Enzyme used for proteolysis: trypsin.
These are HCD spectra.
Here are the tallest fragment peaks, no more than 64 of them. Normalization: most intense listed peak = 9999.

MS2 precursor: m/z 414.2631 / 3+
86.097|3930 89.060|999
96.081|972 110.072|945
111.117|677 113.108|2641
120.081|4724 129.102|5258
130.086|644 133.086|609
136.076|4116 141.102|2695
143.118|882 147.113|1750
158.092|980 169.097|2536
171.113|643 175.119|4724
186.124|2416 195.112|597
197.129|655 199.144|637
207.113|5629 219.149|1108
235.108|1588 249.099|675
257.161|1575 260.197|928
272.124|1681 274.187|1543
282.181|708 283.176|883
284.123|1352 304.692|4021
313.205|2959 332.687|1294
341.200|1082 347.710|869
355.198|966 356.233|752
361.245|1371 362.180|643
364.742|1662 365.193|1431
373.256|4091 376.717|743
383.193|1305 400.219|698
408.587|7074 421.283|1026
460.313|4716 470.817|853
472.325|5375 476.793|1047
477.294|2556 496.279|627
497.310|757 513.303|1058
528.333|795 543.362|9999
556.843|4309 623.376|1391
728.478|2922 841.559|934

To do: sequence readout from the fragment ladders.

From precursor m/z 414.2631 and charge 3+, the neutral mass comes to 1239.767 Da.

The y-ion series, read from the C-terminus, with a start of 19.018 (water plus a proton):
y1 175.119: +156.101 = R
y2 274.187: +99.068 = V
y3 373.256: +99.069 = V
y4 472.325: +99.069 = V
y5 543.362: +71.037 = A
y6 728.478: +185.116 = K(+57.02)
y7 841.559: +113.081 = L/I
Delta mass, final y ion to intact peptide (MH+): 399.22 = residues not identified by this step

b series, N-terminal residue first, counted from a proton (1.007):
b2 186.124: +185.117 = a gap, perhaps G + K
b4 400.219: +214.095 = a gap, perhaps D + V
b5 513.303: +113.084 = L/I

Partial sequence: {185.117}{214.095}LK(cam)AVVVR. I and L are not distinguished.

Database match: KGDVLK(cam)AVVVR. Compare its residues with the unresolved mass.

KG weighs 185.116, for the gap of 185.117.
DV weighs 214.095, for the gap of 214.095.
The whole peptide comes to 1239.766 Da, against 1239.767 measured.

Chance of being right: 90%
Ion assignments: y1+ (175.12) | y2+ (274.19) | y3+ (373.26) | y4+ (472.33) | y5+ (543.36) | y6+ (728.48) | y6++ (364.74) | y7+ (841.56) | y7++ (421.28) | y8++ (470.82) | y9++ (528.33) | y10++ (556.84) | b2+ (186.12) | b4+ (400.22) | b5+ (513.30) | y1-NH3+ (158.09) | y2-NH3+ (257.16) | y3-NH3+ (356.23) | b2-NH3+ (169.10) | b3-NH3+ (284.12) | b4-NH3+ (383.19) | b5-NH3+ (496.28) | b6-NH3++ (341.20) | b7-NH3++ (376.72) | p-NH3+++ (408.59) | internal AV-CO (143.12) | internal AV (171.11) | internal VV (199.14) | internal GDV (272.12) | L/I immonium (86.10)